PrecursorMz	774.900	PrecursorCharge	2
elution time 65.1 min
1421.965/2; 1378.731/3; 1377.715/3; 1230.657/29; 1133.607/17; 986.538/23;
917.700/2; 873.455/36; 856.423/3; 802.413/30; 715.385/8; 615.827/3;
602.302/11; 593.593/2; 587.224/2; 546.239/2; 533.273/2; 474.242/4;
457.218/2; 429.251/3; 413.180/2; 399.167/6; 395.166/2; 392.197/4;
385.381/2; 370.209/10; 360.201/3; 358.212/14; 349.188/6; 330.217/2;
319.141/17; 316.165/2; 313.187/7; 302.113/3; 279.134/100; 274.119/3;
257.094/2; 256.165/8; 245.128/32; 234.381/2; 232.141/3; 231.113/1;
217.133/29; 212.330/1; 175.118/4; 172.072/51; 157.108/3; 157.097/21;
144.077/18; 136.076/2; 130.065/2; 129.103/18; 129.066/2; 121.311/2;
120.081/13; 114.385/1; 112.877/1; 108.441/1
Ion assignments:
* 175.118 = y1
* 232.141 = y2
* 360.201 = y3
* 474.242 = y4
* 602.302 = y5
* 715.385 = y6
* 802.413 = y7
* 873.455 = y8
* 986.538 = y9
* 1133.607 = y10
* 1230.657 = y11
* 615.827 = y11(2+)
* 1377.715 = y12
* 172.072 = b1
* 319.141 = b2
* 157.108 = y1-H2O
* 457.218 = y4-NH3
* 856.423 = y8-NH3
* 302.113 = b2-NH3
* 399.167 = b3-NH3
* 546.239 = b4-NH3
* 144.077 = a1
* 217.133 = internal FP-CO
* 245.128 = internal FP
* 358.212 = internal PFL
* 392.197 = internal FPF
* 429.251 = internal PFLA
* 120.081 = imm. F
Peptide: (carb)-QFPFLASIQNQGR
Chance of being right: 99%
Mods: carbamylation on the N-terminus
Molecular formula: C69H105N21O20
Calculated mass: 1547.7845 Da
Intensity explained: 64%
Backbone bonds with an ion: 12 of 12
Source protein: Azurocidin (AZU1, P20160)
Residues: 37-49
Neutral mass: 1547.785 Da
Order not fixed by the main ion series: none

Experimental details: Sample: Homo sapiens. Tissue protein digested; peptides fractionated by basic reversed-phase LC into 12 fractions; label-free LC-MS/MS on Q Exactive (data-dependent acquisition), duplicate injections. Cleaved with trypsin. The peptide ions were fragmented by HCD.